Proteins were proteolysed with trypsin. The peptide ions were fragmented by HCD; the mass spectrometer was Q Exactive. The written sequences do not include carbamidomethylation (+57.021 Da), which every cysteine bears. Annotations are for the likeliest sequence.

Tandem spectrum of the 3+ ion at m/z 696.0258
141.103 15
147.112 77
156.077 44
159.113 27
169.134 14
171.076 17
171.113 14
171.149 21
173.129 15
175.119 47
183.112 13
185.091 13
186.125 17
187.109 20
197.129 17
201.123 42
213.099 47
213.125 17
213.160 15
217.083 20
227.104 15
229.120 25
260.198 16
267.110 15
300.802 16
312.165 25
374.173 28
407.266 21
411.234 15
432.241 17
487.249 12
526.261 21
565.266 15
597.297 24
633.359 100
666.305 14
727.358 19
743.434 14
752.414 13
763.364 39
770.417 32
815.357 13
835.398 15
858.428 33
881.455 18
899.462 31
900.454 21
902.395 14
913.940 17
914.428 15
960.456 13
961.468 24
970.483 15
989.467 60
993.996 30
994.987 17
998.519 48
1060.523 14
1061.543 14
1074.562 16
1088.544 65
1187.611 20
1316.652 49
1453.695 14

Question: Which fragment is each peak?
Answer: 633.359 [y5], 147.112 [y1], 1088.544 [b10], 989.467 [b9], 1316.652 [b12], 998.519 [y8], 201.123 [internal VE-CO], 858.428 [b8], 770.417 [y6], 899.462 [y7], 993.996 [y17++], 374.173 [internal PEF], 159.113 [a2], 229.120 [internal VE], 961.468 [b17-H2O++], 407.266 [y3], 187.109 [b2], 1187.611 [b11], 217.083 [internal SE], 727.358 [b13++], 881.455 [y7-H2O], 913.940 [b16++], 260.198 [y2], 227.104 [internal PE], 970.483 [b17++], 267.110 [internal EH], 1453.695 [b13], 752.414 [y6-H2O], 185.091 [internal PS]

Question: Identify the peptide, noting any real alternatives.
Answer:
#1 VSETRPSTMVVEHPEFLK - 0.99

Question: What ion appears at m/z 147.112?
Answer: The ion observed at m/z 147.112 is y1. It represents the last residue (K), charge 1+.

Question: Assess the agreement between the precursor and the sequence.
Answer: We calculate m/z 696.0261, so the error is -0.4 ppm.